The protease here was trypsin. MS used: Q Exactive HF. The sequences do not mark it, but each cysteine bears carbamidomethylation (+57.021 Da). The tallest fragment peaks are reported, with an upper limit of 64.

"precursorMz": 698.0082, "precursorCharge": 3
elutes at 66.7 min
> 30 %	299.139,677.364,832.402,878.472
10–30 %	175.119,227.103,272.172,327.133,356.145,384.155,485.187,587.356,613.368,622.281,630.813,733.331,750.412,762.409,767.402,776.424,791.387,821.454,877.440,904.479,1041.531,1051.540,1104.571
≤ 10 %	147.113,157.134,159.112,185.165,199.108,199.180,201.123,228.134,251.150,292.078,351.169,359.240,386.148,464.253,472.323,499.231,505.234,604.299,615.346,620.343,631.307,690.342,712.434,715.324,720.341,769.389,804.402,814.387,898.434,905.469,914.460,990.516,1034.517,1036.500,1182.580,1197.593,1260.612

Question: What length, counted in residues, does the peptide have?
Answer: Its length is 19 residues.

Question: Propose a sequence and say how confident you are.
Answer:
1) TM(ox)HISFVPEEEVGGVLGM(ox)K, 99%

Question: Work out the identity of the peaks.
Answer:
832.402 → b7
677.364 → y7
613.368 → y7-CH4SO
485.187 → int PEEE
356.145 → int PEE
733.331 → b6
630.813 → y12(2+)
776.424 → y8
715.324 → b6-H2O
147.113 → y1
464.253 → y4
620.343 → y6
351.169 → y3
804.402 → a7
499.231 → b4
1034.517 → y10
814.387 → b7-H2O
905.469 → y9
712.434 → y8-CH4SO
1260.612 → y12
386.148 → b3

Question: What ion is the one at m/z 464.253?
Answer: m/z 464.253: y4, the last 4 residues (LGMK), charge 1+.

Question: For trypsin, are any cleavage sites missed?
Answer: No site was missed.

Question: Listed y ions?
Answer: y1, y3, y4, y6, y7, y8, y9, y10 and y12.